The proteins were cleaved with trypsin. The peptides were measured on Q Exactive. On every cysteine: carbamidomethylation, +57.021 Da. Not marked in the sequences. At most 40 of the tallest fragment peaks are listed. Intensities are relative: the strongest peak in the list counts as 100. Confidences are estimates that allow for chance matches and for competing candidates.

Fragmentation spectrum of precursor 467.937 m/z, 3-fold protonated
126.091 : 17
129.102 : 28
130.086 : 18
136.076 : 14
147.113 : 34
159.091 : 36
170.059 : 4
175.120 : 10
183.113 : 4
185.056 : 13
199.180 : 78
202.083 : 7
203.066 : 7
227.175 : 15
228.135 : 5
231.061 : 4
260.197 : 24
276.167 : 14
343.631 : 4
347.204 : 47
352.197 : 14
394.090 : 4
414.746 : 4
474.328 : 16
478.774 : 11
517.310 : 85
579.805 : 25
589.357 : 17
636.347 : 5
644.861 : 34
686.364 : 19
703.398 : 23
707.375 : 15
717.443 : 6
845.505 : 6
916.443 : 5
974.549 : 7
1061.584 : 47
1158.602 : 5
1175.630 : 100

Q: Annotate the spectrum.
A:
1175.63	y10
199.18	a2
1061.58	y9
644.86	y11^2+
147.11	y1
129.10	y1-18
579.81	y10-17^2+
260.20	y2
130.09	y1-17
589.36	y5
474.33	y4
227.18	b2
478.77	y8-18^2+
202.08	internal NS
974.55	y8
845.51	y7
717.44	y6
1158.60	y10-17
228.14	internal LN
636.35	y11-17^2+
414.75	y7-17^2+

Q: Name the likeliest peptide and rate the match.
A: LLNSEQKN[+0.9840]TLLK (0.99)

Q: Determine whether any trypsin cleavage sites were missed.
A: 1 altogether: after K7.

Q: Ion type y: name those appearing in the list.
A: y1, y2, y4, y5, y6, y7, y8, y9, y10 and y11.